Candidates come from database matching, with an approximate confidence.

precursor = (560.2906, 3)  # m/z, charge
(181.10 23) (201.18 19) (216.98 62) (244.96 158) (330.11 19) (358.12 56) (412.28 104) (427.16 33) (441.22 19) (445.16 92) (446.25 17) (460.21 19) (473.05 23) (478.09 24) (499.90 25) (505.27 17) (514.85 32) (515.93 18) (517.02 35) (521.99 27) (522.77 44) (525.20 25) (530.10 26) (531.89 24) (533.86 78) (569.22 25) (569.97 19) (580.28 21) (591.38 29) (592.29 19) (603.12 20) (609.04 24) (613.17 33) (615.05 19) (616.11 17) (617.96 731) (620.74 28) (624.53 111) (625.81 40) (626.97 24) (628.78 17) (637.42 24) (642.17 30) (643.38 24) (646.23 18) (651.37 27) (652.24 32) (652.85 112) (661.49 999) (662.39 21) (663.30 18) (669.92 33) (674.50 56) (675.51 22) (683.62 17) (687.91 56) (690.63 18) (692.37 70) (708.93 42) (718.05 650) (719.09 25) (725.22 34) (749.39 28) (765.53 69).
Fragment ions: 533.86 [y9^2] | 569.22 [y10^2 +A] | 617.96 [y11^2 +P] | 412.28 [y11^3] | 661.49 [y12^2 +S] | 718.05 [y13^2 +I] | 244.96 [b2 +DE] | 358.12 [b3 +I] | 445.16 [b4 +S] | 613.17 [b6 +PA] | 427.16 [b4-H2O] | 216.98 [a2] | 652.85 [y12-NH3^2 or y12-H2O^2] | 446.25 [b4 M+1]
Call: DEISPAGPTHTWLVR
Reliability: confident
Mods: none; Calculated monoisotopic mass: 1677.8475 Da; Precursor error: +1.5 ppm; Matched intensity: 68%; Organism: Schizosaccharomyces pombe

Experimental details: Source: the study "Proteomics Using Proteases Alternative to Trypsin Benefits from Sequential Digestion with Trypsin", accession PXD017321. The sample under study is from Schizosaccharomyces pombe OY26. Mass spectrometer: LTQ Orbitrap Elite. Fragmentation method: CID. Fragment m/z values are accurate only to about 0.5.